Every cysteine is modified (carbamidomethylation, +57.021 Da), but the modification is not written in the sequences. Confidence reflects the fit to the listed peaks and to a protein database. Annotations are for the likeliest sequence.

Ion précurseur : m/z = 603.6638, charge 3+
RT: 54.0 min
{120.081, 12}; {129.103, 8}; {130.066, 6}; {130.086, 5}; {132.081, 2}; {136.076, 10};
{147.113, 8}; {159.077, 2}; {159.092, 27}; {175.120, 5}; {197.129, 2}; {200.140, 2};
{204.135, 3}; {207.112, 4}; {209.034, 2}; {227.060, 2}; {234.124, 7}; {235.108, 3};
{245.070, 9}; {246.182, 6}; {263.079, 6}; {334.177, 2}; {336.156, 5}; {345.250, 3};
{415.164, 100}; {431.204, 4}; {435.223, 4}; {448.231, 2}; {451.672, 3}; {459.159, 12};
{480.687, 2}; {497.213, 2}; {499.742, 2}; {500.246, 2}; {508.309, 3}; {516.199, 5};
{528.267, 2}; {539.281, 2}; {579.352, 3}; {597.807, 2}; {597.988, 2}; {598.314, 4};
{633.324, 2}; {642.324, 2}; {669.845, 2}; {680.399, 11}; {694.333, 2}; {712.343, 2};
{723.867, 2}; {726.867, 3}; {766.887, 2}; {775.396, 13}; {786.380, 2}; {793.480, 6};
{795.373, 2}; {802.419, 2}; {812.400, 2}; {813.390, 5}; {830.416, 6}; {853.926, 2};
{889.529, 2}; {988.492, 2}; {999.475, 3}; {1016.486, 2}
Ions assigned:
- y1 +K, 147.113
- y2 +V, 246.182
- y3 +V, 345.250
- y4 +Y, 508.309
- y5 +A, 579.352
- y6 +T, 680.399
- y7 +L, 793.480
- b3 +QYR, 448.231
- b7, 830.416
- b8 +W, 1016.486
- y1-H2O, 129.103
- y1-NH3, 130.086
- b3-NH3, 431.204
- b6-NH3, 712.343
- b7-H2O, 812.400
- b7-NH3, 813.390
- b8-NH3, 999.475
- b8-H2O²⁺, 499.742
- b12-H2O²⁺, 723.867
- a7, 802.419
- parent-NH3³⁺, 597.988
- int. AYV, 334.177
- int. TAY, 336.156
- int. TAYV, 435.223
- imm(Y), 136.076
- imm(W), 159.092
- b8-H2O²⁺ isotope, 500.246
Peptide matches:
- QYRPPSTWLTAYVVK, probability 99%
Mods: none; Monoisotopic mass: 1807.9621 Da; Precursor error: +4.1 ppm; Cleavages seen: 9 of 14; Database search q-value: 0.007; Observed mass: 1807.970 Da; Specificity: one end was not made by the enzyme; Residues whose order the peaks leave open: Q1-R3, P4-T7

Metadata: This one is from Megalocytivirus sp. Sample details: strain: FD201807; material: supernatant of virus-infected cells; genome: OQ475017. The proteins were cleaved with trypsin. MS2 spectra: HCD, acquired on Q Exactive HF.